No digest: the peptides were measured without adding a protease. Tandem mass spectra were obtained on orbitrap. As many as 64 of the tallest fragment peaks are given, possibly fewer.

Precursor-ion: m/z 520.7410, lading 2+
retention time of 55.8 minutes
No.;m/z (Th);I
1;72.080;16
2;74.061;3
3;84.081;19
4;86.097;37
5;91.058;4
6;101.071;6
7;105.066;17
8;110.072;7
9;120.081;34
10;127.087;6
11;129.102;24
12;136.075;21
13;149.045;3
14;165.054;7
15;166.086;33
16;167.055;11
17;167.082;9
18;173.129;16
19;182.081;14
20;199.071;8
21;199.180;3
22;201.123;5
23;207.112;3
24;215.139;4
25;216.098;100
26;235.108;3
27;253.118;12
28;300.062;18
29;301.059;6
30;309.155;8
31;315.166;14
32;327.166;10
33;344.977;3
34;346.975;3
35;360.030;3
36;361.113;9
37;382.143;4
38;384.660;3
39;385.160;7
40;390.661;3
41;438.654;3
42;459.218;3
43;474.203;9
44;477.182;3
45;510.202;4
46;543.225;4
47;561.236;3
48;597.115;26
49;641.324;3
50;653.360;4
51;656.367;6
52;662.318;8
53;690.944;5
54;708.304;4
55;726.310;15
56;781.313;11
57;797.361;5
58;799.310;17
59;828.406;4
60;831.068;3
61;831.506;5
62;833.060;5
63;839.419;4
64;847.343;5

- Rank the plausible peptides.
  SQVPTQM(ox)SF
ID confidence: 0.99

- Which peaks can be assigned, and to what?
  72.080 [Imm-V]; 74.061 [Imm-T]; 101.071 [Imm-Q]; 120.081 [Imm-F]; 166.086 [y(1)]; 199.071 [b(2)-17]; 216.098 [b(2)]; 235.108 [y(2)-18]; 253.118 [y(2)]; 309.155 [PTQ-18 internal]; 315.166 [b(3)]; 327.166 [PTQ internal]; 382.143 [y(3)-18]; 474.203 [PTQM(ox) internal]; 510.202 [y(4)-18]; 561.236 [PTQM(ox)S internal]; 641.324 [b(6)]; 662.318 [y(6)-64]; 708.304 [y(6)-18]; 726.310 [y(6)]

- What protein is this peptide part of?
  Short transient receptor potential channel 4-associated protein (TRPC4AP, Q8TEL6), residues 660 to 668.

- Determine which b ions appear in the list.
  b2, b3 and b6.

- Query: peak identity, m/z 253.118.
  At m/z 253.118: y(2), corresponding to the last 2 residues (SF), charge 1+.